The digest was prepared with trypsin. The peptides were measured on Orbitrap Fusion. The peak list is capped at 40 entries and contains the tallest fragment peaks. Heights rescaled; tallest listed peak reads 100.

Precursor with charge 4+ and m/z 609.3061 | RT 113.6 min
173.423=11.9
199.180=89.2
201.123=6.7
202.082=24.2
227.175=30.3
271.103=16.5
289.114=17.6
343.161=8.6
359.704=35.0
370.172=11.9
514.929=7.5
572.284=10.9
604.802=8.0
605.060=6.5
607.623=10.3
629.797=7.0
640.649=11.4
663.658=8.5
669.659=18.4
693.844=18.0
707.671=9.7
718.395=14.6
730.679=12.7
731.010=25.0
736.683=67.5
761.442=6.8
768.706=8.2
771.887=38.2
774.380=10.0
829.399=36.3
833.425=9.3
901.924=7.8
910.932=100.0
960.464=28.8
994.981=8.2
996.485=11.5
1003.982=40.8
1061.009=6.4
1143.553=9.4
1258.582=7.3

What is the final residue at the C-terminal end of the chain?
It is lysine (K).

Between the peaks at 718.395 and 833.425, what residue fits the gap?
The gap amounts to 115.030; the matching residue is aspartate (D) at residue mass 115.027.

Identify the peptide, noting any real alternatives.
{"LLSNSVYDGVKDFYDGRFPGGK": "high, 99%"}

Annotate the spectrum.
  199.180 a2+
  201.123 int. LS
  202.082 int. SN
  227.175 b2+
  271.103 int. SNS-H2O
  289.114 int. SNS
  359.704 y7++
  514.929 y14+++
  572.284 y10++
  604.802 precursor-H2O++++
  607.623 y16+++
  629.797 y11++
  640.649 y17+++
  669.659 y18+++
  693.844 y12++
  707.671 y19+++
  718.395 y7+
  736.683 y20+++
  771.887 y14++
  774.380 y21+++
  829.399 y15++
  833.425 y8+
  901.924 y16-H2O++
  910.932 y16++
  960.464 y17++
  994.981 y18-H2O++
  996.485 y9+
  1003.982 y18++
  1061.009 y19++
  1143.553 y10+
  1258.582 y11+